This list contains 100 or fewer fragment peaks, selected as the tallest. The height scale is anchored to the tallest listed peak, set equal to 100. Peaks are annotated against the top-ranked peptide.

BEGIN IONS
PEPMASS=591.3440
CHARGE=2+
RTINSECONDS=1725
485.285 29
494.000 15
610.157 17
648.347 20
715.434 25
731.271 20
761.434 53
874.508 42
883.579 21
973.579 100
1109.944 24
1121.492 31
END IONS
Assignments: 485.285 = y5 | 648.347 = y6 | 761.434 = y7 | 874.508 = y8 | 973.579 = y9
Possible peptides: {"AHVLLYPGGVR": "99%"}
Monoisotopic mass: 1180.6717 Da | Precursor mass error: +1.5 ppm | Cleavages seen: 5 of 10 | Precursor neutral mass: 1180.673 Da | Stretches of unproven order: A1-H2, P7-R11

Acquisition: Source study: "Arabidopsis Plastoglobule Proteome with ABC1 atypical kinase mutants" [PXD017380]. Organism: Arabidopsis thaliana. The sample: strain: Col-0; time: 2.5 weeks growth; medium: soil, 16 hour photoperiod. Digestion of the proteins employed trypsin. The peptides were measured on Q Exactive.